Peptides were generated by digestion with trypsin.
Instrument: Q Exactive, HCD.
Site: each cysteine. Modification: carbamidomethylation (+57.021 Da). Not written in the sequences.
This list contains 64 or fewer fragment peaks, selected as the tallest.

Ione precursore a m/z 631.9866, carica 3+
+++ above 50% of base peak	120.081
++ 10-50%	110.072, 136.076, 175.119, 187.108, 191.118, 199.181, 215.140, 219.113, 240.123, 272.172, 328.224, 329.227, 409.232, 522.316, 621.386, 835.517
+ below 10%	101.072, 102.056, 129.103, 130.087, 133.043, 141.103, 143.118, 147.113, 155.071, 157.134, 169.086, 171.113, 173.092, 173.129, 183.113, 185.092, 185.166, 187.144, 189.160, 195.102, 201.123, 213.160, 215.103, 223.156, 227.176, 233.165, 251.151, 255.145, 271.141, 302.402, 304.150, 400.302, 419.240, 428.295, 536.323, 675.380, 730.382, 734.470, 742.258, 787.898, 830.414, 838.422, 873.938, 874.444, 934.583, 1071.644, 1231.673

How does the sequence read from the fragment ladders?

Neutral mass 1892.938 Da (precursor m/z 631.9866, 3+).

y ladder (C-terminus first), start = water + proton (19.018):
y1 175.119: +156.101 = R
y2 272.172: +97.053 = P
y3 409.232: +137.060 = H
y4 522.316: +113.084 = L/I
y5 621.386: +99.070 = V
y6 734.470: +113.084 = L/I
y7 835.517: +101.047 = T
y8 934.583: +99.066 = V
y9 1071.644: +137.061 = H
y10 1231.673: +160.029 = C(+57.02)
From the final y ion to the full peptide (MH+): 662.27 = a gap, not read here

What the steps support is <662.27>CHVTLVLHPR; they leave the rest open. L = Leu or Ile.

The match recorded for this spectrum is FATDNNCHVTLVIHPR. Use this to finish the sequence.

FATDNN accounts for the 662.27 gap (calc. 662.266).
Total: 1892.932 Da calculated, 1892.938 Da from the precursor.

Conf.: 0.99
Ions assigned:
mz,ion
110.072,immonium H
120.081,immonium F
133.043,immonium C(cam)
173.092,int(AT)
173.129,int(VT-28)
175.119,y1
183.113,int(VT-18)
185.166,int(LV-28)
187.144,int(TL-28)
191.118,a2
201.123,int(VT)
213.160,int(LV)
215.140,int(TL)
219.113,b2
223.156,int(IH-28)
251.151,int(IH)
255.145,y2-17
272.172,y2
409.232,y3
522.316,y4
536.323,y9^2
621.386,y5
730.382,y12^2
734.470,y6
787.898,y13^2
835.517,y7
838.422,y14^2
873.938,y15^2
874.444,y15^2 M+1
934.583,y8
1071.644,y9
1231.673,y10